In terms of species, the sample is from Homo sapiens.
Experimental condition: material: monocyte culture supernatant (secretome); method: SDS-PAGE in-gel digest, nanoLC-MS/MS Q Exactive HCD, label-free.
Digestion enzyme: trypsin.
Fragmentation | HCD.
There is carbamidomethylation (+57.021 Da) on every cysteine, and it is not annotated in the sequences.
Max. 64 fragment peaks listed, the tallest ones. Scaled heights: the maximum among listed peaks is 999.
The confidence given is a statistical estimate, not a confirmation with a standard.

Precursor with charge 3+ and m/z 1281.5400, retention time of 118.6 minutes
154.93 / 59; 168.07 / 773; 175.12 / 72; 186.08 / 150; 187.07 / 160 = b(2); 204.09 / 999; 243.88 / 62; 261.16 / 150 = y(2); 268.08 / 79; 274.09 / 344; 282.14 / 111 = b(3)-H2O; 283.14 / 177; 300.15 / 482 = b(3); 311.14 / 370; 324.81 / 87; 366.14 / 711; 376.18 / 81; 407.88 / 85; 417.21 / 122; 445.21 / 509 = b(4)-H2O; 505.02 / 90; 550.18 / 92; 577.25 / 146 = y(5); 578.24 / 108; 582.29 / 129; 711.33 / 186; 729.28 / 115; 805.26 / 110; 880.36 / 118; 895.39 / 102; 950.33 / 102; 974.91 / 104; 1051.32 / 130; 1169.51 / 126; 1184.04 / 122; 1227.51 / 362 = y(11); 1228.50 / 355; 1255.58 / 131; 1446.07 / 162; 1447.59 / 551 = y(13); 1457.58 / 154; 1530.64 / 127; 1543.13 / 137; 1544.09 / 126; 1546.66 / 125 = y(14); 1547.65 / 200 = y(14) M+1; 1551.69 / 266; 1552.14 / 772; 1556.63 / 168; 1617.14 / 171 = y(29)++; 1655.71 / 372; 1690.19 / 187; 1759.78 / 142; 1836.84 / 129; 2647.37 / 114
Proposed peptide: EGIYFEPDCSSEDM(+15.99)DHGVLVVGYGFESTESDNNK (60%); alternatively none of these (40%)